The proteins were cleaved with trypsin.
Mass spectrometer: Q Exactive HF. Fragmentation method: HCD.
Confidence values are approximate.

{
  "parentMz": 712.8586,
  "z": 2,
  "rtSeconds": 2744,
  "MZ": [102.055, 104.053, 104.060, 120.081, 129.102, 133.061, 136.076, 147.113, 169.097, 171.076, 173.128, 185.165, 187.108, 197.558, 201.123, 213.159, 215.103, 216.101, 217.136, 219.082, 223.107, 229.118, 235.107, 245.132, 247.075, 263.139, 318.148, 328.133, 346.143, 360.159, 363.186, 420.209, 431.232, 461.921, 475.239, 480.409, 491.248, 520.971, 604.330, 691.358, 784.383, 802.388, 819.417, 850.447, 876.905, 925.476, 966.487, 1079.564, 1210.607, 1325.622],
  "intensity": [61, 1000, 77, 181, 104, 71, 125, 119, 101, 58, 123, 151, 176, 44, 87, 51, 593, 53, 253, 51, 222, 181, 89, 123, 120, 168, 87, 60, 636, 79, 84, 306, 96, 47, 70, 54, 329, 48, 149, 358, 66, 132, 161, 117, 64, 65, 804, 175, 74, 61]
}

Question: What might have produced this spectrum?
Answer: VDMIFQSIAGSEK (almost certain)

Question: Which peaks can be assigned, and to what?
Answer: E immonium 102.055, M immonium 104.053, F immonium 120.081, y1-H2O 129.102, y1 147.113, int(SI-CO) 173.128, a2 187.108, int(SI) 201.123, b2 215.103, int(MI-CO) 217.136, int(MI) 245.132, int(DM) 247.075, a3 318.148, b3-H2O 328.133, b3 346.143, int(DMI) 360.159, y3 363.186, y4 420.209, y9-NH3++ 475.239, y5 491.248, y6 604.330, y7 691.358, y8-NH3 802.388, y8 819.417, y9 966.487, y10 1079.564, y11 1210.607, y12 1325.622

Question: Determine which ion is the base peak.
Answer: The ion observed at m/z 104.053 is M immonium. It represents the immonium ion of methionine.

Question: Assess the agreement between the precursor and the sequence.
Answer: Theoretical m/z = 712.8581, thus error = +0.7 ppm.

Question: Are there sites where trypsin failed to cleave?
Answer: No.

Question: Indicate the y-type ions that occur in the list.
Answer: y1, y3, y4, y5, y6, y7, y8, y9, y10, y11 and y12.